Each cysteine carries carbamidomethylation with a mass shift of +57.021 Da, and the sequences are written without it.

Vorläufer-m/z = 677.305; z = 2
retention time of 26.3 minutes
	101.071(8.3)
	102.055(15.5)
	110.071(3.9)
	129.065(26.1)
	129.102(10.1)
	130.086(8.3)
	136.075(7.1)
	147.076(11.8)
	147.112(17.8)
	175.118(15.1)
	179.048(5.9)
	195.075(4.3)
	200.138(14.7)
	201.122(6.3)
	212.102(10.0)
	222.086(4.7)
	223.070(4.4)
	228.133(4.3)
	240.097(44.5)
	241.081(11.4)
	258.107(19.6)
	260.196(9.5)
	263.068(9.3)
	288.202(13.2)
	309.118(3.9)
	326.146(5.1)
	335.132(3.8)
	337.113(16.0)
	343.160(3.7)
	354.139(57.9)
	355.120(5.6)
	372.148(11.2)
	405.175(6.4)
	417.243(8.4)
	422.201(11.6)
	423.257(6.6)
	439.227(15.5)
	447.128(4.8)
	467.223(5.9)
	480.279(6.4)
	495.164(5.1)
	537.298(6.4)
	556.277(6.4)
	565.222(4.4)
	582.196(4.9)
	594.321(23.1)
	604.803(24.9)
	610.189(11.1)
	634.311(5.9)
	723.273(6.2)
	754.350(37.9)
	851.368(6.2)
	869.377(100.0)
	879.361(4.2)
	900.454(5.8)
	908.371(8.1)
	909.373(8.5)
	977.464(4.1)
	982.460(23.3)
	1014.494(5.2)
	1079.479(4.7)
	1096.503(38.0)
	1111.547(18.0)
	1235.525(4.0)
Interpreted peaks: 147.112: y(1), 260.196: y(2), 423.257: y(3), 480.279: y(4), 537.298: y(5), 594.321: y(6), 754.350: y(7), 869.377: y(8), 982.460: y(9), 1096.503: y(10), 258.107: b(2), 372.148: b(3), 129.102: y(1)-H2O, 130.086: y(1)-NH3, 851.368: y(8)-H2O, 1079.479: y(10)-NH3, 240.097: b(2)-H2O, 241.081: b(2)-NH3, 354.139: b(3)-H2O, 355.120: b(3)-NH3, 467.223: b(4)-H2O, 102.055: a(1), 200.138: int(NI-CO), 228.133: int(NI), 335.132: int(GGGY), 343.160: int(NID), 101.071: imm(Q), 136.075: imm(Y)
Best candidate: EQNIDCGGGYIK
Reliability: 99%
Runners-up: none found
Modifications: only the fixed ones; Intensity explained: 62%; Cleavages seen: 10 of 11; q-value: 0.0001; Neutral mass: 1352.595 Da; Specificity: one end was not made by the enzyme; Order not fixed by the main ion series: E1-Q2

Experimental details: The sample originates from Actinia fragacea. Sample conditions: extract: SDT buffer protein extract, trypsin digest. Cleavage enzyme: trypsin. MS instrument: Q Exactive HF | fragmentation: HCD.